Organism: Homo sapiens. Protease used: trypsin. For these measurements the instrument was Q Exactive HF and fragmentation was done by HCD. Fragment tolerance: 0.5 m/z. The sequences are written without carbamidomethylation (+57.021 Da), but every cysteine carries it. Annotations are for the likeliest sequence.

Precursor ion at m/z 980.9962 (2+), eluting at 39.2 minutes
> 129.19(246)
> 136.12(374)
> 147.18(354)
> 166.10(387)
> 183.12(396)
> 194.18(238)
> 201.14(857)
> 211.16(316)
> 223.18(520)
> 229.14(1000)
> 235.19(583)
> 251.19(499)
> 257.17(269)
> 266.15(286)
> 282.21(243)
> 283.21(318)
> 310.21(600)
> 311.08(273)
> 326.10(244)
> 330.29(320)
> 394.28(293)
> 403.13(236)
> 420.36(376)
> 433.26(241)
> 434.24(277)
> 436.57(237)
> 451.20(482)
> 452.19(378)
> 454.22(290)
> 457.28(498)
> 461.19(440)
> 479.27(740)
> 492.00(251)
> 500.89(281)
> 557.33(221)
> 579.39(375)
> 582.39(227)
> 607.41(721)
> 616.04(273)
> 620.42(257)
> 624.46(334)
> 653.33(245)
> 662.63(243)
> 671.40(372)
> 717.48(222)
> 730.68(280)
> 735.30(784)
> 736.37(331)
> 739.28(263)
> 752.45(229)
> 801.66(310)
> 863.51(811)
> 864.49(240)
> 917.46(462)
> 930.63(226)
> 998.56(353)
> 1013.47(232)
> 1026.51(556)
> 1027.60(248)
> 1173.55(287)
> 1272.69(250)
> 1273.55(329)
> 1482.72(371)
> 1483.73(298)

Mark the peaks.
mz,ion
129.19,y1-18
136.12,immonium Y
147.18,y1
201.14,a2
211.16,b2-18
229.14,b2
310.21,y2
457.28,y3
461.19,b4-18
479.27,b4
607.41,b11^2
620.42,y4
671.40,b6-18 or b12^2
1013.47,y7
1272.69,y10
1482.72,y12
1483.73,y12 isotope

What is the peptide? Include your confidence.
EVIHPLATSHQQYFYK
Reliability: 99%
Other contenders: nothing close

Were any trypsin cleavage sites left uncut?
Count: 0.

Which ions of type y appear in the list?
y1, y2, y3, y4, y7, y10 and y12.

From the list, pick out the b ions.
b2, b4 and b11.

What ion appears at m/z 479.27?
The m/z 479.27 peak is b4, meaning the first 4 residues (EVIH), charge 1+.